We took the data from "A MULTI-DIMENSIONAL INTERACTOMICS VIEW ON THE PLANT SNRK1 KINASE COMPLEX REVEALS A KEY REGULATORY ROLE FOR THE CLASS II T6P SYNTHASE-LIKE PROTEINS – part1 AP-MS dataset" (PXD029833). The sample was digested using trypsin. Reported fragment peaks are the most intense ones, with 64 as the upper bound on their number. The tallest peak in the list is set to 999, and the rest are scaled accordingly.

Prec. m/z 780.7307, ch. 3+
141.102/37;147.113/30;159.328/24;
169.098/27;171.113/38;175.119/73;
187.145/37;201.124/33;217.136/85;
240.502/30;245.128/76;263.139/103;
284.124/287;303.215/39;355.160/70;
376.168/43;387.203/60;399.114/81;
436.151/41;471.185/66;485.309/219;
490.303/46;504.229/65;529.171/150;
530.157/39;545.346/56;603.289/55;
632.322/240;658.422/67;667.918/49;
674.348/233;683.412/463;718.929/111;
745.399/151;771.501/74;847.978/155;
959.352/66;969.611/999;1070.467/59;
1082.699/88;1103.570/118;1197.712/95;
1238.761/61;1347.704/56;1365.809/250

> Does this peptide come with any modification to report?
No, there is none to report.

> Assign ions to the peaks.
141.102 internal AP-CO
169.098 internal AP
175.119 y1
284.124 internal PAD
303.215 y2
355.160 internal APAD
399.114 b4-NH3
485.309 y8^2+
529.171 b5-H2O
530.157 b5-NH3
545.346 y4
658.422 y5
683.412 y12^2+
718.929 y13^2+
771.501 y6
847.978 y15^2+
969.611 y8
1082.699 y9
1197.712 y10
1365.809 y12

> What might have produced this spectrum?
1) EGDNMVEEAPADIPTLLELKR	0.99

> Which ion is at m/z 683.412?
m/z 683.412 is labelled y12^2+, which refers to the last 12 residues (PADIPTLLELKR), charge 2+.